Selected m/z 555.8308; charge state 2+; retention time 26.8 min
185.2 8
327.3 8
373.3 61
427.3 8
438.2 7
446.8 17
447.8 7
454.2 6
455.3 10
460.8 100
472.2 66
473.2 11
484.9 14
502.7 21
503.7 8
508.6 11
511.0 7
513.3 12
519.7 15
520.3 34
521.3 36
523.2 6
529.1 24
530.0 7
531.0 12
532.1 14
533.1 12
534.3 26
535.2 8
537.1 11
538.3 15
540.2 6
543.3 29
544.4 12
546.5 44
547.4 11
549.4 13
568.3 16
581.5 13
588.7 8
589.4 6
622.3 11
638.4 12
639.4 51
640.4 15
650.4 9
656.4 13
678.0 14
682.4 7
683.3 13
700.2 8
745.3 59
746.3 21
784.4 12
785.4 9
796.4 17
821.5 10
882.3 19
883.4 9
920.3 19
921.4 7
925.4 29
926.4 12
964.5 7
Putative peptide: AALAQIAPEVK [99%]
Chemical formula: C50H87N13O15
Theoretical neutral mass: 1109.6445 Da
Bonds covered: 7 of 10
Organism: Eubacterium limosum
Measured neutral mass: 1109.647 Da
Order not shown by the fragments: L3-A4, P8-V10
Fragment annotation:
* 472.2 = y4
* 543.3 = y5
* 656.4 = y6
* 784.4 = y7
* 484.9 = y9++
* 520.3 = y10++
* 327.3 = b4
* 455.3 = b5
* 568.3 = b6
* 639.4 = b7
* 964.5 = b10
* 454.2 = y4-H2O
* 638.4 = y6-H2O
* 438.2 = b5-NH3
* 622.3 = b7-NH3
* 427.3 = a5
* 546.5 = precursor-H2O++
* 473.2 = y4 13C
* 544.4 = y5 13C
* 640.4 = b7 13C

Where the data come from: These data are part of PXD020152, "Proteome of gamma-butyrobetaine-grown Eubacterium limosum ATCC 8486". Source species: Eubacterium limosum. Conditions of this sample: strain: ATCC 8486; genome: CP019962.1; material: cells; treatment: gamma-butyrobetaine as growth substrate; dose: 50 mM; medium: defined anaerobic low salt medium. Proteolytic enzyme: trypsin. Instrument = Orbitrap Fusion. The fragment scans are low resolution (about ±0.5 m/z).